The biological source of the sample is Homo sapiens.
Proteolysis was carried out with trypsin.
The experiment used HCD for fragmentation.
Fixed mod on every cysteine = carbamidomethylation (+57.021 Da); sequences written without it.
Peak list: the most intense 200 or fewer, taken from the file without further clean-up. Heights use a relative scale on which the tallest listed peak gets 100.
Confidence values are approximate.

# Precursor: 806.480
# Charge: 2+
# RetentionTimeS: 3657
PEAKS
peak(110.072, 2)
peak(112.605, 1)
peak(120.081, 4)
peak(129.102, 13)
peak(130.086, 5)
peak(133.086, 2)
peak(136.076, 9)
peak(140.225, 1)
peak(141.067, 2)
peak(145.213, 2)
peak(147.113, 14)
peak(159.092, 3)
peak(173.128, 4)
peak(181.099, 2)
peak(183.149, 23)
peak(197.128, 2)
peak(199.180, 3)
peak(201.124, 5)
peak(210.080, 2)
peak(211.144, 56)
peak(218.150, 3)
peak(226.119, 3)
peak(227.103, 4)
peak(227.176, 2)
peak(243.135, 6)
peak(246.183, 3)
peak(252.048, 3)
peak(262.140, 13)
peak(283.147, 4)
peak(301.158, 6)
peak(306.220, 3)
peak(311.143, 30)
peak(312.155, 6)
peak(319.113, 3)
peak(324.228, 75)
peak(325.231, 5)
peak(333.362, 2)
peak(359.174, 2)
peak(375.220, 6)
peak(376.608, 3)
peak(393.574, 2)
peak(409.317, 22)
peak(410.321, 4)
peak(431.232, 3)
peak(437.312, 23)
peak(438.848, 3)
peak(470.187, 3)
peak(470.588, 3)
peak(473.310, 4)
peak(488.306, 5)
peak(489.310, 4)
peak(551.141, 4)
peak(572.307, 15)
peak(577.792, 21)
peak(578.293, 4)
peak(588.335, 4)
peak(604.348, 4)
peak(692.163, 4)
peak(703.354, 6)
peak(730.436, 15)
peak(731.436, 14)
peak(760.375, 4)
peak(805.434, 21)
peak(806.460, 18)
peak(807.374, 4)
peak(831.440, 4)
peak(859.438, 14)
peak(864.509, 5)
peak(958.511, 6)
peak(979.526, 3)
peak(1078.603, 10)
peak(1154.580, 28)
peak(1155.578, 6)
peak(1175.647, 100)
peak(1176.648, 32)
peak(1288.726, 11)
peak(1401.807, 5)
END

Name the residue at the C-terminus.
Lysine, i.e. K.

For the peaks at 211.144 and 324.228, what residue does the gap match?
A gap of 113.084 fits leucine or isoleucine (L/I), residue mass 113.084.

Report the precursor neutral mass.
Subtract 1.00728 from the m/z and multiply the result by 2: 1610.945 Da.

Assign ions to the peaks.
147.113 (y1 +K), 218.150 (y2 +A), 473.310 (y5 +GVV), 604.348 (y6 +M), 864.509 (y8 +FL), 979.526 (y9 +D), 1078.603 (y10 +V), 1175.647 (y11 +P), 588.335 (y11^2), 1288.726 (y12 +L), 1401.807 (y13 +L), 211.144 (b2 +LP), 324.228 (b3 +L), 437.312 (b4 +L), 129.102 (y1-H2O), 130.086 (y1-NH3), 201.124 (y2-NH3), 306.220 (b3-H2O), 183.149 (a2), 409.317 (a4), 197.128 (int PV), 199.180 (int LL-CO), 227.176 (int LL), 312.155 (int PVD), 572.307 (int PVDFL), 120.081 (imm(F)), 325.231 (b3 isotope), 410.321 (a4 isotope), 1176.648 (y11 isotope)

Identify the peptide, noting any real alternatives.
LPLLPVDFLMGVVAK (99%)

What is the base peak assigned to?
That's y11 at m/z 1175.647, in other words the last 11 residues (PVDFLMGVVAK), charge 1+.

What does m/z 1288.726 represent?
That's y12 at m/z 1288.726, in other words the last 12 residues (LPVDFLMGVVAK), charge 1+.

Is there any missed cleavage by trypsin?
No, none.